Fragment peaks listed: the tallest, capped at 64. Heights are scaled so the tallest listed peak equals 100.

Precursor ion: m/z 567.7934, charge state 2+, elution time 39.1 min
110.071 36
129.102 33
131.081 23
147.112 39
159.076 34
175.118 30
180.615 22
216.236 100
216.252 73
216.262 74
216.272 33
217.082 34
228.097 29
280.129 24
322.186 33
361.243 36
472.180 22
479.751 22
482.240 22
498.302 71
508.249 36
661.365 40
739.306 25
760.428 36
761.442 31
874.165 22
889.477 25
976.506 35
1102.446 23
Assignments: 147.11: y1, 361.24: y3, 498.30: y4, 661.37: y5, 760.43: y6, 889.48: y7, 976.51: y8, 159.08: b2, 129.10: y1-H2O, 479.75: y8-H2O^2, 228.10: b3-H2O, 131.08: a2, 217.08: int. SE, 110.07: H immonium
Call: ASSEVYHTLK (prob. 0.99)
Modified residues: none | Precursor mass error: +0.5 ppm | Intensity explained: 46% | Bond coverage: 7 of 9 | From protein: Enolase (eno, B9L7U3) | Protein positions: 180-189 | Stretches of unproven order: A1-S2, T8-L9

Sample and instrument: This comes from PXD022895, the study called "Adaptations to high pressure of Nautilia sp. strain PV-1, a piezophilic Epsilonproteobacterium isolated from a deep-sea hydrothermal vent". Source organism: Nautilia sp. PV-1. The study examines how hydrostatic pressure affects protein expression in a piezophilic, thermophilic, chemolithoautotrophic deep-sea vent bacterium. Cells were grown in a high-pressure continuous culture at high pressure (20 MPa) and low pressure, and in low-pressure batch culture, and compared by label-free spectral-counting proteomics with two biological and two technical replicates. The sample: strain: PV-1; material: cells; genome: NZ_CP026530. Digestion enzyme: trypsin. The measurements were made on Q Exactive HF.